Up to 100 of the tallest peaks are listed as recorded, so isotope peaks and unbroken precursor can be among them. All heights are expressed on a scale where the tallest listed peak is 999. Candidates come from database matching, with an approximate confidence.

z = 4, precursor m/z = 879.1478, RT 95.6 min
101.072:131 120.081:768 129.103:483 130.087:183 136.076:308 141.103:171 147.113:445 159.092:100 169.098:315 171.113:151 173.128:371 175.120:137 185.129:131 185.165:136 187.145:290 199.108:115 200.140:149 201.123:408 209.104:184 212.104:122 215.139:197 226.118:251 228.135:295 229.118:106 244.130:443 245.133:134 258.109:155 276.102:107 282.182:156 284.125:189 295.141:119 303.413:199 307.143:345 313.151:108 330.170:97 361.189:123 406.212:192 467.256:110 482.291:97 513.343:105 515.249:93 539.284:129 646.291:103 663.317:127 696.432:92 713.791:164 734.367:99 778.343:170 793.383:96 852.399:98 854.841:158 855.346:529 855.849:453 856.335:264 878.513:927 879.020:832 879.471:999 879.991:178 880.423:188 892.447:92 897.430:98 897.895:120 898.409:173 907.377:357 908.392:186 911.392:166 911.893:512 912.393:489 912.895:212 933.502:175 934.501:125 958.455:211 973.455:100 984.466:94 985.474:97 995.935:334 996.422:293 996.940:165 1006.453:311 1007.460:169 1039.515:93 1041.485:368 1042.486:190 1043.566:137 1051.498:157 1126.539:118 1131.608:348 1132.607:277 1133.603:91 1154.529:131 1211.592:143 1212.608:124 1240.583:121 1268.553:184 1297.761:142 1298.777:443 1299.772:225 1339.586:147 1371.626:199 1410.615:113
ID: AHC[Carbamidomethyl]LSEVEHDTM[Oxidation]PADLPAIAADFVEDQEVC[Carbamidomethyl]K [very high]
Mods: carbamidomethylation on C3, oxidation on M12 and carbamidomethylation on C30; Error: +2.5 ppm; Cleavages seen: 15 of 30
Ion assignments: y1 +K (147.113), y2 +C[Carbamidomethyl] (307.143), y3 +V (406.212), y5 +QE (663.317), y6 +D (778.343), y7 +E (907.377), y8 +V (1006.453), y10 +DF (1268.553), y11 +A (1339.586), y12 +A (1410.615), b2 +AH (209.104), b12^2 (713.791), b15^2 +PAD (855.346), b16^2 +L (911.893), b18^2 +PA (995.935), y1-H2O (129.103), y1-NH3 (130.087), y5-NH3 (646.291), b8-H2O (908.392), AAD internal (258.109), LPA internal (282.182), PAD internal (284.125), PAIAAD internal (539.284), imm Q (101.072), imm F (120.081), b15^2 iso1 (855.849), b16^2 iso1 (912.393), b16^2 iso2 (912.895), y8 iso1 (1007.460)

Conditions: Species listed for the study: Homo sapiens and Mus musculus. Digest: trypsin. Ions fragmented via HCD.